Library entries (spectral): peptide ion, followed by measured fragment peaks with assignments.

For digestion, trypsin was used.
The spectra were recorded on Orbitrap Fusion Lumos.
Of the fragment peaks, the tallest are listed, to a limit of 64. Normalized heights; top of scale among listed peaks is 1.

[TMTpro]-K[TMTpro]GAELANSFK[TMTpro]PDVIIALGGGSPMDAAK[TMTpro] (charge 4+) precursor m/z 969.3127
201.105 <0.08> [internal-PM-CO]
226.819 <0.09>
229.100 <0.06> [internal-PM]
230.170 <0.11>
233.181 <0.05>
305.214 <0.10> [cleaved tag]
312.154 <0.06> [internal-PDV]
344.127 <0.17> [internal-PMD]
388.288 <0.09>
415.164 <0.08> [internal-PMDA]
425.240 <0.05> [internal-PDVI]
451.319 <0.58> [y1]
468.760 <0.37> [y6 2+]
497.812 <0.14> [b4 2+]
522.356 <0.53> [y2]
554.354 <0.12> [b5 2+]
589.872 <0.14> [b6 2+]
593.393 <0.56> [y3]
609.359 <0.04> [internal-PDVIIA]
646.894 <0.12> [b7 2+]
653.732 <0.23> [b10 3+]
654.066 <0.45> [b10 3+ isotope]
690.411 <0.10> [b8 2+]
708.420 <0.48> [y4]
724.759 <0.53>
757.448 <0.33> [b13 3+]
757.782 <0.69> [b13 3+ isotope]
795.143 <0.37> [b14 3+]
795.477 <1.00> [b14 3+ isotope]
832.837 <0.31> [b15 3+]
833.171 <0.78> [b15 3+ isotope]
839.459 <0.16> [y5]
856.515 <0.25> [b16 3+]
856.850 <0.72> [b16 3+ isotope]
894.879 <0.13>
913.552 <0.08>
936.513 <0.72> [y6]
966.595 <0.07>
980.095 <0.30> [b10 2+]
980.595 <0.58> [b10 2+ isotope]
1006.567 <0.05>
1009.075 <0.07>
1023.540 <0.06> [y7]
1080.568 <0.07> [y8]
1086.134 <0.12> [b12 2+]
1086.636 <0.23> [b12 2+ isotope]
1135.669 <0.11> [b13 2+]
1136.170 <0.23> [b13 2+ isotope]
1192.212 <0.13> [b14 2+]
1192.712 <0.32> [b14 2+ isotope]
1194.607 <0.29> [y10]
1207.211 <0.06>
1241.385 <0.06>
1248.753 <0.09> [b15 2+]
1249.254 <0.19> [b15 2+ isotope]
1284.269 <0.08> [b16 2+]
1284.773 <0.20> [b16 2+ isotope]
1307.692 <0.08> [y11]
1308.696 <0.09> [y11 isotope]
1341.318 <0.07>
1370.323 <0.06>
1378.728 <0.08> [y12]
1379.731 <0.08> [y12 isotope]
1470.862 <0.07>
Estimated confidence: 99%

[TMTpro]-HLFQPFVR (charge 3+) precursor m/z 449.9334
110.071 <0.10> [immonium H]
120.080 <0.26> [immonium F]
175.119 <0.14> [y1]
207.643 <0.19>
217.133 <0.05> [internal-PF-CO]
221.640 <0.21> [b1 2+]
226.822 <0.19>
245.128 <0.09> [internal-PF]
257.160 <0.07> [y2-NH3]
259.657 <0.05> [y4 2+]
274.187 <0.05> [y2]
278.182 <0.11> [b2 2+]
305.215 <0.05> [cleaved tag]
314.681 <0.06>
321.207 <0.02>
337.719 <0.06>
344.196 <0.02> [internal-PFV]
351.718 <0.02> [b3 2+]
360.230 <0.04>
362.026 <0.03>
404.228 <0.05> [y3-NH3]
414.278 <0.22> [a1]
421.256 <0.09> [y3]
442.273 <1.00> [b1]
501.282 <0.07> [y4-NH3]
505.295 <0.03>
518.307 <0.57> [y4]
527.362 <0.05> [a2]
555.357 <0.28> [b2]
612.337 <0.02>
612.476 <0.01>
628.357 <0.06>
629.338 <0.13> [y5-NH3]
646.366 <0.11> [y5]
648.503 <0.01>
674.430 <0.02> [a3]
702.428 <0.08> [b3]
715.429 <0.03>
745.478 <0.01>
769.059 <0.01>
776.405 <0.03> [y6-NH3]
793.433 <0.13> [y6]
794.435 <0.14>
906.517 <0.05> [y7]
1156.001 <0.02>
Estimated confidence: 99%

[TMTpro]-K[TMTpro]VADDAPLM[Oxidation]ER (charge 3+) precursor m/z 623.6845
175.119 <0.11> [y1]
221.084 <0.05>
225.042 <0.10>
226.814 <0.09>
226.830 <0.08>
230.169 <0.07>
233.181 <0.04>
239.095 <0.14>
295.102 <0.08>
299.061 <0.07>
304.162 <0.04> [y2]
305.215 <0.05> [cleaved tag]
313.113 <0.03>
369.122 <0.04>
369.262 <0.08> [b1 2+]
370.172 <0.02>
404.801 <0.04>
418.796 <0.05> [b2 2+]
451.318 <0.12>
454.315 <0.03> [b3 2+]
511.828 <0.12> [b4 2+]
513.238 <0.06>
555.347 <0.05>
568.842 <0.04>
569.342 <0.31> [b5 2+]
573.672 <0.10>
576.382 <0.04>
578.992 <0.08>
597.337 <0.06> [y5-CH4SO]
602.018 <0.06>
602.351 <1.00> [precursor-CH4SO 3+]
604.859 <0.22> [b6 2+]
668.370 <0.43> [y6-CH4SO]
709.929 <0.08> [b8 2+]
732.368 <0.16> [y6]
750.922 <0.04>
783.396 <0.17> [y7-CH4SO]
786.936 <0.04>
788.441 <0.06>
822.455 <0.50>
824.457 <0.22>
825.463 <0.39>
854.454 <0.19>
857.462 <0.15>
969.458 <0.06> [y9-CH4SO]
976.543 <0.09>
980.544 <0.03>
982.557 <0.06>
1033.469 <0.02> [y9]
1047.577 <0.02>
1068.530 <0.11> [y10-CH4SO]
1089.570 <0.03>
1132.539 <0.03> [y10]
1465.737 <0.03>
1482.763 <0.17>
1490.794 <0.06>
1494.795 <0.13>
1496.796 <0.09>
1510.763 <0.02>
1512.758 <0.02>
1524.805 <0.03>
1546.768 <0.03>
1548.762 <0.04>
1558.809 <0.04>
Estimated confidence: 99%